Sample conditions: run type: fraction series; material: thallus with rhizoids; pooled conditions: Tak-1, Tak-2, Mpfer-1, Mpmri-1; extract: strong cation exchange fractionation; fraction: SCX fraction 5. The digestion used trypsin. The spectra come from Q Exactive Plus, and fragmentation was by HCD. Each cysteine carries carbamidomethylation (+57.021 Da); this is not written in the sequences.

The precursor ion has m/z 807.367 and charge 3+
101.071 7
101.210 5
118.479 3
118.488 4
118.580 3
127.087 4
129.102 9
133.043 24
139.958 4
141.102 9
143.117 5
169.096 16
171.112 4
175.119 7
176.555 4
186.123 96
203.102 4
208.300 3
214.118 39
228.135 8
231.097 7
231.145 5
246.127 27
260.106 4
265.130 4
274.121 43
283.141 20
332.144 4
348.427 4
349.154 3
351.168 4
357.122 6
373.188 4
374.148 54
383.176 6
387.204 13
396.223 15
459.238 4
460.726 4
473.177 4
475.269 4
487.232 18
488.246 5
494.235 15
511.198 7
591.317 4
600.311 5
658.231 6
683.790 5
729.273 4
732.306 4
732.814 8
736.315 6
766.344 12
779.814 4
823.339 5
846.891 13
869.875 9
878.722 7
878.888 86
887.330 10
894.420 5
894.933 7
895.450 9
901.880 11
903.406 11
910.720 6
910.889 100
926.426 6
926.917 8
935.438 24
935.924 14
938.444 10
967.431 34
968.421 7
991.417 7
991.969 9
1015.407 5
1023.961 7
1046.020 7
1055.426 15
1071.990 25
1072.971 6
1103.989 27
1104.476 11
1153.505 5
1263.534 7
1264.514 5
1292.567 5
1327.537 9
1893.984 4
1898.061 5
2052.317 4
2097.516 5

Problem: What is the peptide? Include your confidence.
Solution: NVCIIPTSAHGTNPASAAM(+15.99)CGM(+15.99)K [confident, 99%]

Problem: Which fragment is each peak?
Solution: [(910.889, "y18++"), (186.123, "a2"), (878.888, "y18-CH4SO++"), (374.148, "b3"), (274.121, "internal-CI"), (214.118, "b2"), (967.431, "y19++"), (1103.989, "y21++"), (246.127, "internal-CI-CO"), (1071.990, "y21-CH4SO++"), (133.043, "immonium C(cam)"), (283.141, "internal-NPA"), (487.232, "b4"), (169.096, "internal-PA"), (1055.426, "y10"), (494.235, "internal-PTSAH"), (387.204, "internal-CII"), (901.880, "y18-H2O++"), (887.330, "y8"), (129.102, "y1-H2O"), (991.969, "y20-CH4SO++"), (1327.537, "y13"), (141.102, "internal-PA-CO"), (732.814, "y14++"), (1023.961, "y20++"), (511.198, "y4"), (1263.534, "y13-CH4SO"), (357.122, "b3-NH3"), (658.231, "y5"), (600.311, "b5"), (823.339, "y8-CH4SO"), (1153.505, "y22++"), (373.188, "internal-VCI"), (729.273, "y6"), (351.168, "y3"), (459.238, "a4"), (260.106, "internal-VC")]

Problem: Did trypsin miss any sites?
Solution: Missed sites: 0.

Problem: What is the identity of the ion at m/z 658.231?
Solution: m/z 658.231 = y5; the last 5 residues (MCGMK), charge 1+.

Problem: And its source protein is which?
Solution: Glycine cleavage system P protein (AXG93_1062s1130, A0A176W5Y8), residues 668 to 690.

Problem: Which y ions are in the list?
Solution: y3, y4, y5, y6, y8, y10, y13, y14, y18, y19, y20, y21 and y22.